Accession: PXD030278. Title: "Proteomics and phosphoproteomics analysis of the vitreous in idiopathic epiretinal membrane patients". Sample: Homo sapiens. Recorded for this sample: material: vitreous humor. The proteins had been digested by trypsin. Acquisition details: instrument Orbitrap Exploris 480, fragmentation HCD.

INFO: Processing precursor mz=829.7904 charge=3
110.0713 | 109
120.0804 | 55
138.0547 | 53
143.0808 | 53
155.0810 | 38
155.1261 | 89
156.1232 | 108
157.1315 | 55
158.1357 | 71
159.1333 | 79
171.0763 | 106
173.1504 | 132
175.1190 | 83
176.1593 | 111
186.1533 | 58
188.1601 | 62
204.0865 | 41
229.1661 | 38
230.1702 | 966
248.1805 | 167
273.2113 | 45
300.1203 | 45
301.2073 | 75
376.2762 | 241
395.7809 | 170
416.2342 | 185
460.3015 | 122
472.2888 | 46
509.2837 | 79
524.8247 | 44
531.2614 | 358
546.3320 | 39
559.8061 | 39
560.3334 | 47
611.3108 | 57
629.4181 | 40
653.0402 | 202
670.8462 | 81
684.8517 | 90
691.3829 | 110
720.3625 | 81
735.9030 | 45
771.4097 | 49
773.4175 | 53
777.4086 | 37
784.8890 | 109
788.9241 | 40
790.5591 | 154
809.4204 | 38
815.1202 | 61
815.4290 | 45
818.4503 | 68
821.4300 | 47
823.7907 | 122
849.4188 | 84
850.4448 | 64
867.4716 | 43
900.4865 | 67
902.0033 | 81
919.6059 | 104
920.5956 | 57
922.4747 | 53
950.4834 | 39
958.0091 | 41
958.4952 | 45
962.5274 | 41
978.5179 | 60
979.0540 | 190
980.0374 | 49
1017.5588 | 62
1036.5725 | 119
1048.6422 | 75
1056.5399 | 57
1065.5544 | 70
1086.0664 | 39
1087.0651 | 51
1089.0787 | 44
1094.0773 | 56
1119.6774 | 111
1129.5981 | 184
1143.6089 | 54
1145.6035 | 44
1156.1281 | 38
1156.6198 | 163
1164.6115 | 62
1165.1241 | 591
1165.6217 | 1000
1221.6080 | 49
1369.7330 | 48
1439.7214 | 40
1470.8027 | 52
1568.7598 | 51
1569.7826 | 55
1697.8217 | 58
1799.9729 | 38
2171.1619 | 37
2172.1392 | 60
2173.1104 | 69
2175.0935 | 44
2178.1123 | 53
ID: (tmt)-ADDK(tmt)ETCFAEEGK(tmt)K(tmt)
Conf.: almost certain, 99%
Modifications: a TMT 6/10/11-plex tag on the N-terminus, a TMT 6/10/11-plex tag on K4, a TMT 6/10/11-plex tag on K13 and a TMT 6/10/11-plex tag on K14; Mass error: -0.2 ppm; Matched intensity: 45%; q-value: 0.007; Residues the ladder does not order: K4-E5, G12-K13
Identified fragments:
y1 +K(tmt)	376.2762
y3 +GK(tmt)	790.5591
y3++	395.7809
y4 +E	919.6059
y4++	460.3015
y5 +E	1048.6422
y5++	524.8247
y6 +A	1119.6774
y6++	560.3334
y8 +CF	1369.7330
y9 +T	1470.8027
y9++	735.9030
y11++ +K(tmt)E	979.0540
y11+++	653.0402
y12++ +D	1036.5725
y12+++	691.3829
y13++ +D	1094.0773
b1 +(tmt)-A	301.2073
b2 +D	416.2342
b3 +D	531.2614
b5 +K(tmt)E	1017.5588
b5++	509.2837
b6++ +T	559.8061
b7 +C	1221.6080
b7++	611.3108
b8++ +F	684.8517
b9 +A	1439.7214
b9++	720.3625
b10 +E	1568.7598
b10++	784.8890
b11 +E	1697.8217
b11++	849.4188
b13++ +GK(tmt)	1056.5399
a1	273.2113
p-H2O+++	823.7907
imm. F	120.0804
whole tag	230.1702